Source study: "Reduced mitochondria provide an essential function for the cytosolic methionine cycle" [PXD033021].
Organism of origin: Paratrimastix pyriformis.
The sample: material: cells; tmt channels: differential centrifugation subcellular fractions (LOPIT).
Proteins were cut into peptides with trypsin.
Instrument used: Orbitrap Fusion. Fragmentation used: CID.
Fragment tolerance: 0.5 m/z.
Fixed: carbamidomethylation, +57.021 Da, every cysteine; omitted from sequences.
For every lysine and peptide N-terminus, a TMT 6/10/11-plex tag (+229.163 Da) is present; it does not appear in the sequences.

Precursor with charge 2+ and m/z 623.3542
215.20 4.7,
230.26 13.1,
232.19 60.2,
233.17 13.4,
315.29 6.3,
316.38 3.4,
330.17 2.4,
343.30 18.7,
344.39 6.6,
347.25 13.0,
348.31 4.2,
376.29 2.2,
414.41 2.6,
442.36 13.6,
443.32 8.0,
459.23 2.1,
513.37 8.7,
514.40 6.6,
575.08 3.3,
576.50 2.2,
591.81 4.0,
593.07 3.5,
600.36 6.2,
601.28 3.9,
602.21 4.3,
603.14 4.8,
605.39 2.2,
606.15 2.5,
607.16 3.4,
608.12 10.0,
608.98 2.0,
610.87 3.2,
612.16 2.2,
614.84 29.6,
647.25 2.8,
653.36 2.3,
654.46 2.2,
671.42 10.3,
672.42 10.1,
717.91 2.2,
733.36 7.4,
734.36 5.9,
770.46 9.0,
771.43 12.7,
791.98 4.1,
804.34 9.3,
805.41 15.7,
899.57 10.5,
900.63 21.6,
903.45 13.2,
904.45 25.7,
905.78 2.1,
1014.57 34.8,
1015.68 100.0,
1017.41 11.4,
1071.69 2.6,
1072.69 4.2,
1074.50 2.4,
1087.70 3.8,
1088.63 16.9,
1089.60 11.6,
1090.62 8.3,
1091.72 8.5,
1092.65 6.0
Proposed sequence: LVASAVEDGR (99%)
Modified residues: only the fixed ones
Bonds covered: 9 of 9
Protein match: Calponin-homology (CH) domain-containing protein (PAPYR_4786, A0ABQ8UJ58)
Organism: Paratrimastix pyriformis
Fragment assignments: y2-NH3+ at 215.20; y2+ at 232.19; a1+ at 315.29; y3-NH3+ at 330.17; b1+ at 343.30; y3+ at 347.25; a2+ at 414.41; b2+ at 442.36; y4-NH3+ at 459.23; b3+ at 513.37; b4+ at 600.36; b5-H2O+ at 653.36; b5+ at 671.42; y7+ at 733.36; b6+ at 770.46; y8+ at 804.34; b7+ at 899.57; y9+ at 903.45; b8+ at 1014.57; b9+ at 1071.69